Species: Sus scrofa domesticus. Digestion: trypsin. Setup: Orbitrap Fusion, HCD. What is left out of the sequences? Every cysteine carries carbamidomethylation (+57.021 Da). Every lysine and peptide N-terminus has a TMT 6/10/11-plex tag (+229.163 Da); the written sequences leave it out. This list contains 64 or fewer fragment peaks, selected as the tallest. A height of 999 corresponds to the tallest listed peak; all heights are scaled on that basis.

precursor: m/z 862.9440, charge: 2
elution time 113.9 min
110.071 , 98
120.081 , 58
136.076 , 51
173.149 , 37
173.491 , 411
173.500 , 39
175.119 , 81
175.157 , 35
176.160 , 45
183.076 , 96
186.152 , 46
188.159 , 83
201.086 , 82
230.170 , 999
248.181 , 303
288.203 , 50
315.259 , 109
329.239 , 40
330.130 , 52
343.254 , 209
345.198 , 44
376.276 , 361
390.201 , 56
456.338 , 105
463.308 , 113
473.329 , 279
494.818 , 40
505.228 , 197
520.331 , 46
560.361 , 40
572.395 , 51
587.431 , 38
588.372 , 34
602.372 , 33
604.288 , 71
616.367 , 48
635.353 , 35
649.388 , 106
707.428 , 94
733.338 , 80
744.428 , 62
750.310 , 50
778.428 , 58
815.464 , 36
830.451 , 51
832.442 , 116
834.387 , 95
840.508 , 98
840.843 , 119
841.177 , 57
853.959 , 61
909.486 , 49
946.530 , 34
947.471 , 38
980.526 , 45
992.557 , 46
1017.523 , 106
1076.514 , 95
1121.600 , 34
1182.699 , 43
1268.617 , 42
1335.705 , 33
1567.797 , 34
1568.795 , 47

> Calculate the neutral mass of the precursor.
In daltons, 1723.873, from (m/z − 1.00728) × 2.

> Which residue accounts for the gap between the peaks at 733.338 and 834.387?
gap=101.049; residue=threonine (T); residue mass=101.048

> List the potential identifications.
CDVETLEWSK
ID confidence: 0.90

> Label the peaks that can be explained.
230.170,intact tag
376.276,y1
390.201,b1
463.308,y2
505.228,b2
649.388,y3
733.338,b4
778.428,y4
834.387,b5
947.471,b6
992.557,y6
1076.514,b7
1121.600,y7
1335.705,y9
Likely also present: LICQASDFSPK [z=2] - b2 456.338, y2 473.329, y3 560.361, b3 616.367, y4 707.428, b4 744.428, b5 815.464, y6 909.486, y7 980.526, b7 1017.523, y9 1268.617